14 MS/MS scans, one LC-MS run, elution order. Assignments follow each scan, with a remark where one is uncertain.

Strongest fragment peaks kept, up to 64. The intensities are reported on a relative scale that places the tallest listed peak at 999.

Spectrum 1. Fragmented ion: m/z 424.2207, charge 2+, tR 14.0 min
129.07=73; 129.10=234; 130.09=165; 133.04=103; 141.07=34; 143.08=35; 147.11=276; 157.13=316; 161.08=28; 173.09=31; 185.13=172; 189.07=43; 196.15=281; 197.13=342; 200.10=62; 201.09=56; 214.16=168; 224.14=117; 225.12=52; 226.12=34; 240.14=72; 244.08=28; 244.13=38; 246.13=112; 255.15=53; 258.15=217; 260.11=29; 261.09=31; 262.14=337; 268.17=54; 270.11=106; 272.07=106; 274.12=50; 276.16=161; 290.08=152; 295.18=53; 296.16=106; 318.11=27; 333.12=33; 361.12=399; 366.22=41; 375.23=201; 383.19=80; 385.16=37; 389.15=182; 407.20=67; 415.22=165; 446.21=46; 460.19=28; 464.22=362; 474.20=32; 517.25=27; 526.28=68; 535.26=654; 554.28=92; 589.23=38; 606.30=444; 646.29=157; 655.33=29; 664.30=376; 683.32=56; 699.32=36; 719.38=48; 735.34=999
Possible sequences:
#1 QLAAGMEK	99%
Marked peaks: 147.11: y1, 276.16: y2, 407.20: y3, 464.22: y4, 535.26: y5, 606.30: y6, 719.38: y7, 129.10: y1-H2O, 130.09: y1-NH3, 258.15: y2-H2O, 446.21: y4-H2O, 517.25: y5-H2O, 224.14: b2-H2O, 225.12: b2-NH3, 295.18: b3-H2O, 296.16: b3-NH3, 366.22: b4-H2O, 554.28: b6-H2O, 683.32: b7-H2O, 214.16: a2, 415.22: precursor-H2O++, 200.10: int(AAG), 260.11: int(AGM), 318.11: int(GME), 389.15: int(AGME)

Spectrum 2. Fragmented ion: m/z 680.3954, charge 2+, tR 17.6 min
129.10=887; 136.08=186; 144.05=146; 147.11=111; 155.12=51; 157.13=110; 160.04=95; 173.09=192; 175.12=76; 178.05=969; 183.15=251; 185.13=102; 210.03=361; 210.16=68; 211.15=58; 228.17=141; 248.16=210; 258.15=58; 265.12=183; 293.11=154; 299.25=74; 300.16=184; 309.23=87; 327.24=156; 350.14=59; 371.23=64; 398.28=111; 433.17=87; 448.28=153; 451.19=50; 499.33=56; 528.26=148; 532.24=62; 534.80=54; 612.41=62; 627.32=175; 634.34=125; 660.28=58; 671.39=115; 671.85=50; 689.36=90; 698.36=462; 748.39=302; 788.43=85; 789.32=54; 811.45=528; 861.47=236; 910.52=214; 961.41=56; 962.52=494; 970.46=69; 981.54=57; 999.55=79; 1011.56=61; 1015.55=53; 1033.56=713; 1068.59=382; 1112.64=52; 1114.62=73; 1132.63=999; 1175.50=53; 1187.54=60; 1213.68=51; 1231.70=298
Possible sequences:
#1 KVVATINGESITK	99%
Marked peaks: 147.11: y1, 248.16: y2, 448.28: y4, 634.34: y6, 748.39: y7, 861.47: y8, 962.52: y9, 1033.56: y10, 1132.63: y11, 1231.70: y12, 228.17: b2, 327.24: b3, 398.28: b4, 499.33: b5, 612.41: b6, 999.55: b10, 1112.64: b11, 1213.68: b12, 129.10: y1-H2O, 1015.55: y10-H2O, 1114.62: y11-H2O, 210.16: b2-H2O, 211.15: b2-NH3, 309.23: b3-H2O, 981.54: b10-H2O, 299.25: a3, 671.39: precursor-H2O++, 173.09: int(AT), 371.23: int(VVAT)

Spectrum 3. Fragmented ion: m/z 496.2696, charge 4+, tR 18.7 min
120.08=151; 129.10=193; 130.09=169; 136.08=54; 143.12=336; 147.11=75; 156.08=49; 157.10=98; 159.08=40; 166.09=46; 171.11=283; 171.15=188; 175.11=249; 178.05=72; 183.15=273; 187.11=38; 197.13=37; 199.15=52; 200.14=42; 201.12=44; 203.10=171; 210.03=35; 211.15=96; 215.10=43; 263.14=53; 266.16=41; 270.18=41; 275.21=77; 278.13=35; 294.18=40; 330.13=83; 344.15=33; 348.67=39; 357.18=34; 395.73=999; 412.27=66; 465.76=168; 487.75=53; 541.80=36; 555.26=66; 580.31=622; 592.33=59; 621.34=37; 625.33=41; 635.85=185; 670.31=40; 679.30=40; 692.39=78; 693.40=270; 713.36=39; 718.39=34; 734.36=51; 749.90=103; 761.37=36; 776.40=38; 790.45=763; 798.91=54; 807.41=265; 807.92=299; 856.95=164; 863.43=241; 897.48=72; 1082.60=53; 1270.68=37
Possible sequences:
#1 VAVVDDLSTGKEENIHKK	99%
Marked peaks: 147.11: y1, 275.21: y2, 412.27: y3, 897.48: y7, 1082.60: y9, 541.80: y9++, 592.33: y10++, 1270.68: y11, 635.85: y11++, 692.39: y12++, 749.90: y13++, 807.41: y14++, 856.95: y15++, 171.11: b2, 270.18: b3, 129.10: y1-H2O, 130.09: y1-NH3, 798.91: y14-NH3++, 143.12: a2, 330.13: int(VDD), 344.15: int(DDL), 807.92: y14++ 13C

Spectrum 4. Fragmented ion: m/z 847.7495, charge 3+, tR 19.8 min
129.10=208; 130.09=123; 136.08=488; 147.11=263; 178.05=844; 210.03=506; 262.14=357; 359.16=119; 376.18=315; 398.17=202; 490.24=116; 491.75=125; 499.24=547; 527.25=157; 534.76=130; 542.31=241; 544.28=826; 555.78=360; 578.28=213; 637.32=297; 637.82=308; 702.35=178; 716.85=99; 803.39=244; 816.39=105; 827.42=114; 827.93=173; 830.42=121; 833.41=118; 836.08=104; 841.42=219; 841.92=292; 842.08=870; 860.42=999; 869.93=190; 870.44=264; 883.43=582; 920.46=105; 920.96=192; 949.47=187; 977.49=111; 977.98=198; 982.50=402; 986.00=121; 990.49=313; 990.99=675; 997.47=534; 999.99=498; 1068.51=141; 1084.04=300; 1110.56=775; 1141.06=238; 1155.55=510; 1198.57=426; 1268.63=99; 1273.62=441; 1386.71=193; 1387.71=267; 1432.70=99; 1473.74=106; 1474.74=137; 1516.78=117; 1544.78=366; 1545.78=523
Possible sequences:
#1 SANLRPEDVQYISAHGTGTPANDK	99%
Marked peaks: 147.11: y1, 262.14: y2, 376.18: y3, 544.28: y5, 702.35: y7, 803.39: y8, 860.42: y9, 997.47: y10, 499.24: y10++, 1068.51: y11, 534.76: y11++, 1155.55: y12, 578.28: y12++, 1268.63: y13, 542.31: b5, 883.43: b8, 982.50: b9, 491.75: b9++, 1110.56: b10, 555.78: b10++, 1273.62: b11, 637.32: b11++, 1386.71: b12, 1473.74: b13, 1544.78: b14, 841.42: b15++, 869.93: b16++, 920.46: b17++, 129.10: y1-H2O, 130.09: y1-NH3, 359.16: y3-NH3, 527.25: y5-NH3, 490.24: y10-H2O++, 990.49: b19-H2O++, 990.99: b19-NH3++, 1516.78: a14, 842.08: precursor-NH3+++, 398.17: int(PAND), 136.08: imm(Y), 637.82: b11++ 13C, 841.92: b15++ 13C, 870.44: b16++ 13C, 920.96: b17++ 13C, 1387.71: b12 13C, 1474.74: b13 13C, 1545.78: b14 13C

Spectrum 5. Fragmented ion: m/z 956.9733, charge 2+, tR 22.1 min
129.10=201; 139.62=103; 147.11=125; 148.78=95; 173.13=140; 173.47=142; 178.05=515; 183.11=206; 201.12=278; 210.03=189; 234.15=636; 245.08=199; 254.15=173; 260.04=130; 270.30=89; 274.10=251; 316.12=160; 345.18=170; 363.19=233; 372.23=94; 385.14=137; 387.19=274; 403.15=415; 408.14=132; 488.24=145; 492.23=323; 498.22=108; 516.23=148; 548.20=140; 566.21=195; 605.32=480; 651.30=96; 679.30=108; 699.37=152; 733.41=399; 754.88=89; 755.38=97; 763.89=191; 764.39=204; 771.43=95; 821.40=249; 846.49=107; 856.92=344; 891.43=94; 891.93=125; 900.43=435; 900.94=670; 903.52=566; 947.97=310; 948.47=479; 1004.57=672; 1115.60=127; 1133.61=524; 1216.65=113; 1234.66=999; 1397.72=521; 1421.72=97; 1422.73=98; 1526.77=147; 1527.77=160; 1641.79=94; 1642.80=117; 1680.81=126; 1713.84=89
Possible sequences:
#1 ISADEYTETGLKLEESK	99%
Marked peaks: 147.11: y1, 234.15: y2, 363.19: y3, 492.23: y4, 605.32: y5, 733.41: y6, 846.49: y7, 903.52: y8, 1004.57: y9, 1133.61: y10, 1234.66: y11, 1397.72: y12, 699.37: y12++, 1526.77: y13, 763.89: y13++, 1641.79: y14, 821.40: y14++, 856.92: y15++, 900.43: y16++, 201.12: b2, 387.19: b4, 516.23: b5, 679.30: b6, 1421.72: b13, 129.10: y1-H2O, 345.18: y3-H2O, 1115.60: y10-H2O, 1216.65: y11-H2O, 754.88: y13-H2O++, 891.43: y16-H2O++, 183.11: b2-H2O, 254.15: b3-H2O, 498.22: b5-H2O, 173.13: a2, 488.24: a5, 651.30: a6, 947.97: precursor-H2O++, 245.08: int(DE), 274.10: int(SAD), 316.12: int(ADE), 403.15: int(SADE), 408.14: int(DEY), 755.38: y13-H2O++ 13C, 764.39: y13++ 13C, 891.93: y16-H2O++ 13C, 900.94: y16++ 13C, 948.47: precursor-H2O++ 13C, 1422.73: b13 13C, 1527.77: y13 13C, 1642.80: y14 13C

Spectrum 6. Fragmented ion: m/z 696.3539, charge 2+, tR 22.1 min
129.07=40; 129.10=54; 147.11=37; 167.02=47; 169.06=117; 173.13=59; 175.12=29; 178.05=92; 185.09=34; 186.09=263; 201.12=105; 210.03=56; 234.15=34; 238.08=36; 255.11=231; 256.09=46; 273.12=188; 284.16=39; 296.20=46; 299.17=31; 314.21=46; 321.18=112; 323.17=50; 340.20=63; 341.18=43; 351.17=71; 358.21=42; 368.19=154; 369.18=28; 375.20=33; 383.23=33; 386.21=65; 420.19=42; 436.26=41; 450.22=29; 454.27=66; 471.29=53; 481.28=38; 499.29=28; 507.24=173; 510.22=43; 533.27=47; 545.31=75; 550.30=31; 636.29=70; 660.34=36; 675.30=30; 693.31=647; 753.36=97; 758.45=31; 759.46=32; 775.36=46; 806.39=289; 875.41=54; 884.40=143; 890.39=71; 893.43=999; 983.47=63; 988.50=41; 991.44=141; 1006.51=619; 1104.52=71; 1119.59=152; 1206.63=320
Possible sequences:
#1 GQSLLSIGEGESSK	99%
Marked peaks: 147.11: y1, 234.15: y2, 321.18: y3, 450.22: y4, 507.24: y5, 636.29: y6, 693.31: y7, 806.39: y8, 893.43: y9, 1006.51: y10, 1119.59: y11, 1206.63: y12, 186.09: b2, 273.12: b3, 386.21: b4, 499.29: b5, 129.10: y1-H2O, 675.30: y7-H2O, 875.41: y9-H2O, 988.50: y10-H2O, 169.06: b2-NH3, 255.11: b3-H2O, 256.09: b3-NH3, 368.19: b4-H2O, 369.18: b4-NH3, 481.28: b5-H2O, 358.21: a4, 471.29: a5, 173.13: int(SL-CO), 201.12: int(SL), 296.20: int(SLL-H2O), 314.21: int(SLL)

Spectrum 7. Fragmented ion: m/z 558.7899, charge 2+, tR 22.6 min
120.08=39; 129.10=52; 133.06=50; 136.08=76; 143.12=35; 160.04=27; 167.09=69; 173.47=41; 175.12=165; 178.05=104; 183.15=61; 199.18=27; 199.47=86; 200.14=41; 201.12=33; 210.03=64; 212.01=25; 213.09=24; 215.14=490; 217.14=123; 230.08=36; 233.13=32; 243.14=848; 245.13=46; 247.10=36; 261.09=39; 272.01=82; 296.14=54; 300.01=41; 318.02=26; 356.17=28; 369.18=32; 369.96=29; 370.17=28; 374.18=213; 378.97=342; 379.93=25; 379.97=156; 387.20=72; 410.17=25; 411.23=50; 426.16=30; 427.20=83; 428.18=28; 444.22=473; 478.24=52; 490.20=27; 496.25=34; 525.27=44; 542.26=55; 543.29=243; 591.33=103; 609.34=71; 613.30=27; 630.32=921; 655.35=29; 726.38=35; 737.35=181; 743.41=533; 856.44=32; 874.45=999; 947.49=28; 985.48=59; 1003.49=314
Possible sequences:
#1 IEMLSVGPDR	99%
Marked peaks: 175.12: y1, 387.20: y3, 444.22: y4, 543.29: y5, 630.32: y6, 743.41: y7, 874.45: y8, 1003.49: y9, 243.14: b2, 374.18: b3, 370.17: y3-NH3, 427.20: y4-NH3, 613.30: y6-NH3, 726.38: y7-NH3, 856.44: y8-H2O, 985.48: y9-H2O, 356.17: b3-H2O, 655.35: b6-H2O, 215.14: a2, 201.12: int(LS), 213.09: int(PD), 217.14: int(ML-CO), 245.13: int(ML), 261.09: int(EM), 369.18: int(VGPD)

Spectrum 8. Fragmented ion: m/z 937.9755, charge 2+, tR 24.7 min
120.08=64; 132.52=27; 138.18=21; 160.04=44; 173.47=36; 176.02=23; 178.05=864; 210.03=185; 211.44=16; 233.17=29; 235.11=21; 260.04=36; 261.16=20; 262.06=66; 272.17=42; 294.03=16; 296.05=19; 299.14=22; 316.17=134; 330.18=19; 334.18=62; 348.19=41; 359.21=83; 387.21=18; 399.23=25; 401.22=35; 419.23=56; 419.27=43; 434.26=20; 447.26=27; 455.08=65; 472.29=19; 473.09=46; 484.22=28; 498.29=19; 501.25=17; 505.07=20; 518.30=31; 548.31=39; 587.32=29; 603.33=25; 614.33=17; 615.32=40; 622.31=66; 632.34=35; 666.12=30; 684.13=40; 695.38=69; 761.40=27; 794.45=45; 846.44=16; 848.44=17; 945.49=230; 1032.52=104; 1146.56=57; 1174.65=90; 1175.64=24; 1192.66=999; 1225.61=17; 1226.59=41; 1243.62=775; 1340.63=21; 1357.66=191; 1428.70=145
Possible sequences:
#1 VSFIANPNSPSGTMISPR	99%
Marked peaks: 272.17: y2, 359.21: y3, 472.29: y4, 603.33: y5, 761.40: y7, 848.44: y8, 945.49: y9, 1032.52: y10, 1146.56: y11, 1243.62: y12, 622.31: y12++, 1357.66: y13, 1428.70: y14, 334.18: b3, 447.26: b4, 518.30: b5, 632.34: b6, 1225.61: y12-H2O, 1226.59: y12-NH3, 1340.63: y13-NH3, 316.17: b3-H2O, 614.33: b6-H2O, 615.32: b6-NH3, 419.27: a4, 233.17: int(FI-CO), 235.11: int(SF), 261.16: int(FI), 299.14: int(PNS), 330.18: int(SFI-H2O), 348.19: int(SFI), 419.23: int(SFIA), 120.08: imm(F)

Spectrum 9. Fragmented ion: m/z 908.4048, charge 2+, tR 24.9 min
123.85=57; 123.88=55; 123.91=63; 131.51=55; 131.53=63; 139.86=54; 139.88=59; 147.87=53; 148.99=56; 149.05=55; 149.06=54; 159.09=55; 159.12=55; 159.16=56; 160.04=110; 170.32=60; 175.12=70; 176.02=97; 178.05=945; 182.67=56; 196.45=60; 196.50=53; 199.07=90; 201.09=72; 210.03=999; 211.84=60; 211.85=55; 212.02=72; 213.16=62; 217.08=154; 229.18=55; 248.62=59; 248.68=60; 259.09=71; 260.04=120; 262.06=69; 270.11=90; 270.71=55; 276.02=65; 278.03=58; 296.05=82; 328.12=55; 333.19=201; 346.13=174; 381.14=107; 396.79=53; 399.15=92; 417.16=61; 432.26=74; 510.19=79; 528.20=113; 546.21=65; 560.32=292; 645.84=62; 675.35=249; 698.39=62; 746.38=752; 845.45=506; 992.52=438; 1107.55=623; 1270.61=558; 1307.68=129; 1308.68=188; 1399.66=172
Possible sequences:
#1 EASEEYDFVADQVSAR	99%
Marked peaks: 175.12: y1, 333.19: y3, 432.26: y4, 560.32: y5, 675.35: y6, 746.38: y7, 845.45: y8, 992.52: y9, 1107.55: y10, 1270.61: y11, 1399.66: y12, 201.09: b2, 417.16: b4, 546.21: b5, 270.11: b3-H2O, 399.15: b4-H2O, 528.20: b5-H2O, 199.07: int(SE-H2O), 217.08: int(SE), 259.09: int(EE), 328.12: int(SEE-H2O), 346.13: int(SEE)

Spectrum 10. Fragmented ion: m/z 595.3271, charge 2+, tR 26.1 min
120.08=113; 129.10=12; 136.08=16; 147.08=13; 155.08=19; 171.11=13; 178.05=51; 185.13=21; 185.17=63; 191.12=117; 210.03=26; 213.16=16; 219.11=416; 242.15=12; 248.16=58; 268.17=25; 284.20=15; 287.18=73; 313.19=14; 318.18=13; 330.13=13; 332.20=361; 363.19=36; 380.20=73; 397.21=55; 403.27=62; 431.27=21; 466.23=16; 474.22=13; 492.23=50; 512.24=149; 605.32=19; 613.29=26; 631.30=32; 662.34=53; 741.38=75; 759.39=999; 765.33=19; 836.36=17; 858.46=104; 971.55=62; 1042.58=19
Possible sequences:
#1 FALVPGIEDTK	99%
Marked peaks: 248.16: y2, 363.19: y3, 492.23: y4, 605.32: y5, 662.34: y6, 759.39: y7, 380.20: y7++, 858.46: y8, 971.55: y9, 1042.58: y10, 219.11: b2, 332.20: b3, 431.27: b4, 129.10: y1-H2O, 474.22: y4-H2O, 741.38: y7-H2O, 191.12: a2, 403.27: a4, 155.08: int(PG), 171.11: int(GI), 185.13: int(AL), 185.17: int(LV-CO), 213.16: int(LV), 268.17: int(PGI), 284.20: int(ALV), 397.21: int(PGIE), 512.24: int(PGIED), 613.29: int(PGIEDT), 120.08: imm(F)

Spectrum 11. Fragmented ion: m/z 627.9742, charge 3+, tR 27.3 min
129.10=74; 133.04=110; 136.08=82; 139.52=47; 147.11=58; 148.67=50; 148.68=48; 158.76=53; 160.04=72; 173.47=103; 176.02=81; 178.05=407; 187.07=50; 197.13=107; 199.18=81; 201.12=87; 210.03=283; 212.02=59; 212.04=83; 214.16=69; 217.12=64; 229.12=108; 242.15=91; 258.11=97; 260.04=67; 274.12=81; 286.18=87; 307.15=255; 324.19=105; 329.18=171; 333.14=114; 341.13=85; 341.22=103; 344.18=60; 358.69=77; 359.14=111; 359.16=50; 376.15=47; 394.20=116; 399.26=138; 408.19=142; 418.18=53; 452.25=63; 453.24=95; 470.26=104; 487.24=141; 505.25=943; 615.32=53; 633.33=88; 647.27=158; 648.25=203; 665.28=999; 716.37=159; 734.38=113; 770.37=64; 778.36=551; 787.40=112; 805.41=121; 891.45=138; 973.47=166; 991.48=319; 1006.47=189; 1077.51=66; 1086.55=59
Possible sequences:
#1 QLVEYTAADLIC[Carbamidomethyl]PTC[Carbamidomethyl]K	99%
Marked peaks: 147.11: y1, 307.15: y2, 408.19: y3, 505.25: y4, 665.28: y5, 333.14: y5++, 778.36: y6, 891.45: y7, 1006.47: y8, 1077.51: y9, 242.15: b2, 341.22: b3, 470.26: b4, 633.33: b5, 734.38: b6, 805.41: b7, 991.48: b9, 129.10: y1-H2O, 487.24: y4-H2O, 647.27: y5-H2O, 648.25: y5-NH3, 324.19: b3-NH3, 452.25: b4-H2O, 453.24: b4-NH3, 615.32: b5-H2O, 716.37: b6-H2O, 787.40: b7-H2O, 973.47: b9-H2O, 1086.55: b10-H2O, 214.16: a2, 187.07: int(AD), 201.12: int(VE-CO), 229.12: int(VE), 258.11: int(AAD), 274.12: int(IC[Carbamidomethyl]), 341.13: int(C[Carbamidomethyl]PT-H2O), 359.14: int(C[Carbamidomethyl]PT), 359.16: int(TAAD), 133.04: imm(C(cam)), 136.08: imm(Y)

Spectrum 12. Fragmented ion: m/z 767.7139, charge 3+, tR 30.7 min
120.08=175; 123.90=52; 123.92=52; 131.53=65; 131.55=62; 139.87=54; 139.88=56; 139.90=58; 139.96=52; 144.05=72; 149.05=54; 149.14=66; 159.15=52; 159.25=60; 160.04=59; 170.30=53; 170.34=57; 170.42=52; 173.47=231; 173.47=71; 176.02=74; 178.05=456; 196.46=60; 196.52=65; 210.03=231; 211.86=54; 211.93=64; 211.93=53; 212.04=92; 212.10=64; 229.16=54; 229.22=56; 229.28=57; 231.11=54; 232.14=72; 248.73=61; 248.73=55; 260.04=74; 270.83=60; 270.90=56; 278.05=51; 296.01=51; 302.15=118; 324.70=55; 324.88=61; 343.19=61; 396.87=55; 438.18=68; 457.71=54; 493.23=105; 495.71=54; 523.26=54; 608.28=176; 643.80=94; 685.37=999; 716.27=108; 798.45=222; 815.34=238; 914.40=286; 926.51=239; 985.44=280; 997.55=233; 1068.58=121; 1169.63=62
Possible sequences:
#1 DNHAYDVVAFTAAQIPNIEGR	99%
Marked peaks: 232.14: y2, 685.37: y6, 343.19: y6++, 798.45: y7, 926.51: y8, 997.55: y9, 1068.58: y10, 1169.63: y11, 438.18: b4, 716.27: b6, 815.34: b7, 914.40: b8, 457.71: b8++, 985.44: b9, 493.23: b9++, 608.28: b11-H2O++, 643.80: b12-H2O++, 212.10: int(PN), 120.08: imm(F)

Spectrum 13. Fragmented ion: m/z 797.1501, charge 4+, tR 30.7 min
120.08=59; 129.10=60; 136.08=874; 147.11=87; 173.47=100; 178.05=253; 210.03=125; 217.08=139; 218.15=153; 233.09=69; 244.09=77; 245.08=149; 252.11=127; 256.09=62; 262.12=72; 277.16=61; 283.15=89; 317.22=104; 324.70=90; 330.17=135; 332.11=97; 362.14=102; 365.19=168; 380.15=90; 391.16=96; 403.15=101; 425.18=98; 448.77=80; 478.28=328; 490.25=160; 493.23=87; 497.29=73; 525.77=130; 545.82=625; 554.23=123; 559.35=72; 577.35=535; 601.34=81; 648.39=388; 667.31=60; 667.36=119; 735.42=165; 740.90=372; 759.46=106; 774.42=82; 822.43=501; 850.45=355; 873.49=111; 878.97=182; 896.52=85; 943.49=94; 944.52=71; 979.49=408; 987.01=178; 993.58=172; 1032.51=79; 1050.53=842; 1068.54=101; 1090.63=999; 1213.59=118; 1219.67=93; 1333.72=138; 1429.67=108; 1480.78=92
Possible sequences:
#1 HNIIVASDEAYSEIYFNEPPHSILEVAK	99%
Marked peaks: 147.11: y1, 218.15: y2, 317.22: y3, 559.35: y5, 759.46: y7, 896.52: y8, 448.77: y8++, 993.58: y9, 497.29: y9++, 1090.63: y10, 545.82: y10++, 1219.67: y11, 1333.72: y12, 667.36: y12++, 1480.78: y13, 740.90: y13++, 822.43: y14++, 878.97: y15++, 943.49: y16++, 987.01: y17++, 1068.54: y18++, 252.11: b2, 365.19: b3, 478.28: b4, 577.35: b5, 648.39: b6, 324.70: b6++, 735.42: b7, 850.45: b8, 979.49: b9, 490.25: b9++, 1050.53: b10, 525.77: b10++, 1213.59: b11, 1429.67: b13, 129.10: y1-H2O, 601.34: y11-H2O++, 1032.51: b10-H2O, 217.08: int(SE), 244.09: int(NE), 245.08: int(DE), 262.12: int(FN), 277.16: int(IY), 330.17: int(SEI), 332.11: int(SDE), 362.14: int(YSE-H2O), 380.15: int(YSE), 391.16: int(FNE), 403.15: int(ASDE), 425.18: int(YFN), 493.23: int(YSEI), 554.23: int(YFNE), 120.08: imm(F), 136.08: imm(Y)

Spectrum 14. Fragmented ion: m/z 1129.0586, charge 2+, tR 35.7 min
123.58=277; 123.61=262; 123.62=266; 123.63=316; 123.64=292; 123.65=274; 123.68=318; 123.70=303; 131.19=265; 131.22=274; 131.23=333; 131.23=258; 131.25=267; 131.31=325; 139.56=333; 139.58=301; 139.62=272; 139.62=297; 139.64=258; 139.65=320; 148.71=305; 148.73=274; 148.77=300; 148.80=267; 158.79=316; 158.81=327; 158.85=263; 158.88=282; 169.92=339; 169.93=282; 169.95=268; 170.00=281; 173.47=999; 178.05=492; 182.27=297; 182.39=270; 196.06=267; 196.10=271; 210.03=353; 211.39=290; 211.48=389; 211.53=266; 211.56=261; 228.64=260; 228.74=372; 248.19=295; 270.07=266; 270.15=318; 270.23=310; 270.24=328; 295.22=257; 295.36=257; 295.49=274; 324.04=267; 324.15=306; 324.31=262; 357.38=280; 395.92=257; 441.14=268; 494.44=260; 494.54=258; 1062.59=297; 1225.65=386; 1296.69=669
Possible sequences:
#1 ENFGGTAGNIAYALSLFGETPK	60%
Marked peaks: 1062.59: y10, 1225.65: y11, 1296.69: y12

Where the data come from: Biological source: Candidatus Kuenenia stuttgartensis. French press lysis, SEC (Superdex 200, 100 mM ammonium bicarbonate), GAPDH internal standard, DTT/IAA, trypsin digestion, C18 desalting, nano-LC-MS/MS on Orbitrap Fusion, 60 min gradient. Conditions of this sample: run type: fraction series; strain: CSTR1; material: cell extract; extract: size exclusion fraction F17 (0.5 mL); fraction: F17. Digestion enzyme: trypsin. These are HCD spectra acquired on Orbitrap Fusion.